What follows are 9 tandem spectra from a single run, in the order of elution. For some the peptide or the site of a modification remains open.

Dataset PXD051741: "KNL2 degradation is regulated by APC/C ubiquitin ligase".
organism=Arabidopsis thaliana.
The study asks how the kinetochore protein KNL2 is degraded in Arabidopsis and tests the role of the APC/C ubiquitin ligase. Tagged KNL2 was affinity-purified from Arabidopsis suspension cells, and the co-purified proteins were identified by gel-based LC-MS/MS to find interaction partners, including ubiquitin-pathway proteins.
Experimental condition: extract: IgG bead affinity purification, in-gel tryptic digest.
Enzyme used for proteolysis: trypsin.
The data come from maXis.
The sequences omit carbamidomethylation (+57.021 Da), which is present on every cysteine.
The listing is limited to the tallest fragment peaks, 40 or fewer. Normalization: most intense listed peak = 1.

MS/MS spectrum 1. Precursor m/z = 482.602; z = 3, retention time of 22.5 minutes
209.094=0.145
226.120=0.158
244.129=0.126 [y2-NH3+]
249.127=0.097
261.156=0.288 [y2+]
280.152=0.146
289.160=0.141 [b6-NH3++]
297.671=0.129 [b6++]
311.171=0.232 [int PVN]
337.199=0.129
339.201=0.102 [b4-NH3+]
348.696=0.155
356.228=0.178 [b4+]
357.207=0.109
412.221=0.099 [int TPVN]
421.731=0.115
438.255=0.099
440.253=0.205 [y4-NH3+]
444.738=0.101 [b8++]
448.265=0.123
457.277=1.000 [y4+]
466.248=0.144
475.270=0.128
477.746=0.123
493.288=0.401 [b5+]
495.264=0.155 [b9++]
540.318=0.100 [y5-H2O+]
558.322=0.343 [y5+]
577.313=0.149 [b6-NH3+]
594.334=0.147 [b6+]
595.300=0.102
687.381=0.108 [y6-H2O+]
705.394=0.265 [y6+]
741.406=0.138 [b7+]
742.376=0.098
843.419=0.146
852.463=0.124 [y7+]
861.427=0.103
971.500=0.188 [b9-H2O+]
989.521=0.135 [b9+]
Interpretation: KGVAHTFFTPVNK
Confidence: almost certain
Modifications: none; Bond coverage: 7 of 12; Species: Arabidopsis thaliana; Precursor neutral mass: 1444.784 Da

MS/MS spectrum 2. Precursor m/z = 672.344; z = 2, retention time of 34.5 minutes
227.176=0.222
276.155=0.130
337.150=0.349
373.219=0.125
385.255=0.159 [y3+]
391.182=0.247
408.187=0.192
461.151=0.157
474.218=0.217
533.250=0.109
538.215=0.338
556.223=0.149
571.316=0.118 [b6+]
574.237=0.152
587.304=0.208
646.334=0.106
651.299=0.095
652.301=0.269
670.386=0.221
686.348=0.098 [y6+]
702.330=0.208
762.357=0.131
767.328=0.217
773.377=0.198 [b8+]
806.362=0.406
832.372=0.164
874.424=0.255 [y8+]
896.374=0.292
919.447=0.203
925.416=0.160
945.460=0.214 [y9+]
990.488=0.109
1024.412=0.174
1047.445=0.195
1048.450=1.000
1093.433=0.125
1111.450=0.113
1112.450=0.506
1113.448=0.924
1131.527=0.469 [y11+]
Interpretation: VLGEATSDADLPR
Confidence: almost certain
Modifications: none; Bond coverage: 7 of 12; Precursor neutral mass: 1342.673 Da
Likely interfering peptide: EPQALCICPTR, charge 2, m/z 672.82; its peaks: y3+ (373.22) | y4+ (533.25) | y5+ (646.33) | y6+ (806.36) | y7+ (919.45) | y8+ (990.49)

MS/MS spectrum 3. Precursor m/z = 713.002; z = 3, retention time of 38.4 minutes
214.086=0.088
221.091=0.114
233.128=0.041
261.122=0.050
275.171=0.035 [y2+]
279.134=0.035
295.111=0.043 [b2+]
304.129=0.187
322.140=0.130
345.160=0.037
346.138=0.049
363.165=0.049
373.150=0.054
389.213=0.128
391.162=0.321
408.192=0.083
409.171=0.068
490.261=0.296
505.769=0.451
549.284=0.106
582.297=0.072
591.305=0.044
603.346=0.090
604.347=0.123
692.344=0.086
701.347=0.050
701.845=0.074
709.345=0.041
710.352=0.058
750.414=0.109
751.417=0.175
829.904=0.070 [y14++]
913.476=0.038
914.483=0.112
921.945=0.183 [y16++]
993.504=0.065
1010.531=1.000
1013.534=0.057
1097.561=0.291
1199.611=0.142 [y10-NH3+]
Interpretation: FM[+15.9949]PSPTDEEAHQLSYLQK
Confidence: about even
Precursor neutral mass: 2135.984 Da

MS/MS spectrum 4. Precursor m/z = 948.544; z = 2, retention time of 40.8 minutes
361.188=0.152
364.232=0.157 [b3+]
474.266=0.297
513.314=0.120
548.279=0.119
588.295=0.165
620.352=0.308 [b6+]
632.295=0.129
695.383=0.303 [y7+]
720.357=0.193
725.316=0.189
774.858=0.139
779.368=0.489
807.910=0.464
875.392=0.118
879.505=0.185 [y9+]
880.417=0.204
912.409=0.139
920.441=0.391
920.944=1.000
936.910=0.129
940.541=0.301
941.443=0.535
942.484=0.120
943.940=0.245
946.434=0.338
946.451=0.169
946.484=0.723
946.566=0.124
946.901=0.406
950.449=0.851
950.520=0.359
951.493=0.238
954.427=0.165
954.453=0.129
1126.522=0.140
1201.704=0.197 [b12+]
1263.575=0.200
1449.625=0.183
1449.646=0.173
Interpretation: LHLAGQGINLALPTGVGHK
Confidence: about even
Precursor neutral mass: 1895.073 Da

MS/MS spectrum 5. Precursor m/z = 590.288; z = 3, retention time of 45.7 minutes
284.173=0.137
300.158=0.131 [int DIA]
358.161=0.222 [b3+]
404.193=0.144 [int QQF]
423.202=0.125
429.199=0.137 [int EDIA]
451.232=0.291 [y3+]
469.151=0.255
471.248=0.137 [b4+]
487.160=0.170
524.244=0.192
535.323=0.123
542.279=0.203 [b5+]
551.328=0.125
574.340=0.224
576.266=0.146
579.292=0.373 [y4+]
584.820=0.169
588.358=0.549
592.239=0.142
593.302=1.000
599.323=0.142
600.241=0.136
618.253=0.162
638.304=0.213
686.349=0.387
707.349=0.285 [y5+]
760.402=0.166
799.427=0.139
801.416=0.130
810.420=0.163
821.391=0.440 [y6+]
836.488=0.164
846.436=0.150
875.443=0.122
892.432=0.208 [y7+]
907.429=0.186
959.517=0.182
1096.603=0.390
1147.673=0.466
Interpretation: IEDIAFSTANQQFER
Confidence: almost certain
Modifications: none; Bond coverage: 8 of 14; Precursor neutral mass: 1767.842 Da

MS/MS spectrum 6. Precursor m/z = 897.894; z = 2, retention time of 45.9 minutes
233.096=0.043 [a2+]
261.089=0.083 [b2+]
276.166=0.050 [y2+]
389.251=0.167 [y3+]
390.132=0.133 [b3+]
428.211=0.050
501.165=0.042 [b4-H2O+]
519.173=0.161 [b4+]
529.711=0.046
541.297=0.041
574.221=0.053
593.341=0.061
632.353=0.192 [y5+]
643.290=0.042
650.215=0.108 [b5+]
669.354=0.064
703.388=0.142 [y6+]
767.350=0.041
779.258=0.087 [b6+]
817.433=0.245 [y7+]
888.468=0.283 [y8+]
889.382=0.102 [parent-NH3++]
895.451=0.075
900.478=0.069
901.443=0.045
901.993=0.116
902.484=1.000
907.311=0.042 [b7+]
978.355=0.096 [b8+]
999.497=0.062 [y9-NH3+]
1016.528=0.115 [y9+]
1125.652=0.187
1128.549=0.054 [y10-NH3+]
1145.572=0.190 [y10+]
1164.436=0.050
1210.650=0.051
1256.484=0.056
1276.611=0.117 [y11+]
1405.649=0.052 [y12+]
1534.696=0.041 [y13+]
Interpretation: MEEEMEQANAGWLTR
Confidence: almost certain
Modifications: none; Bond coverage: 11 of 14; Precursor neutral mass: 1793.773 Da

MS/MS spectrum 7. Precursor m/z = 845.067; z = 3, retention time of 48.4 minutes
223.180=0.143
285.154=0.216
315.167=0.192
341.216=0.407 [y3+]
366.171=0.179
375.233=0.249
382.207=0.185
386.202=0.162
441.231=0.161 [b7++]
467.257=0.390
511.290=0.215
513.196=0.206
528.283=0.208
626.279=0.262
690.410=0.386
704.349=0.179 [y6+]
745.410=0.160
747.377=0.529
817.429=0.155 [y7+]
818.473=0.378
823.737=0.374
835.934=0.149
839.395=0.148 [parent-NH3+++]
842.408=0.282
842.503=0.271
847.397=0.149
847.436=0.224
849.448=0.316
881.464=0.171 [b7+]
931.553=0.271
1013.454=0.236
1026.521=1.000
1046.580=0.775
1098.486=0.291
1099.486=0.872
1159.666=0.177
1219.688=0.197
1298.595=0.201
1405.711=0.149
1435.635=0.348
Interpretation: LDYRPVHM[+15.9949]DTLDDEIDTFPPK
Confidence: about even
Precursor neutral mass: 2532.179 Da

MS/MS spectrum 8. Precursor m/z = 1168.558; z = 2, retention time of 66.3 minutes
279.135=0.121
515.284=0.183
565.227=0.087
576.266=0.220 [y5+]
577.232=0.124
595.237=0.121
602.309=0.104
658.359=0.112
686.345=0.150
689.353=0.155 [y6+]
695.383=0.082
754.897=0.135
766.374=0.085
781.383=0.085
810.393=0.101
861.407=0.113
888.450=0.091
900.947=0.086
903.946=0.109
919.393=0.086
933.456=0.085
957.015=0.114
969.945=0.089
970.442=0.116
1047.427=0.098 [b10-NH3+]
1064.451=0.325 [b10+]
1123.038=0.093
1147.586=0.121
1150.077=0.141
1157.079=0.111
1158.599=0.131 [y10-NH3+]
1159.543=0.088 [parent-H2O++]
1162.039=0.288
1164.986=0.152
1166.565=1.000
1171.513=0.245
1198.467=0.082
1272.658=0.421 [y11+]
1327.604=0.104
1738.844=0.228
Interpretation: YGNAATEDEIPMELLLGQSER
Confidence: about even
Precursor neutral mass: 2335.101 Da

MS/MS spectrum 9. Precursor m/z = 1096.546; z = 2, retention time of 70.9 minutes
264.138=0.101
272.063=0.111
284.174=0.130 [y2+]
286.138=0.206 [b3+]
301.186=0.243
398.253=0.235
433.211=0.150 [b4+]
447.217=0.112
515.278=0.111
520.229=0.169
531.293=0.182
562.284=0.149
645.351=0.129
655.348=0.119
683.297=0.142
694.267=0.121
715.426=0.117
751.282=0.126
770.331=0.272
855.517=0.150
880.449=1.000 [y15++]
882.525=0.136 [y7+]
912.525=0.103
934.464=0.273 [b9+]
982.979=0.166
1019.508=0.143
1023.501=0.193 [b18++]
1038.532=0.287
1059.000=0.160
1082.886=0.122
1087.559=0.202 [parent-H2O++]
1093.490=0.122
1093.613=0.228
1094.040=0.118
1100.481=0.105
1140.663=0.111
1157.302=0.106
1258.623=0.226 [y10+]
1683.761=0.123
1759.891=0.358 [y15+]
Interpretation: DLGFPLSGFTCDQMLLLHK
Confidence: highly likely
Modifications: only the fixed ones; Bond coverage: 6 of 18; Precursor neutral mass: 2191.077 Da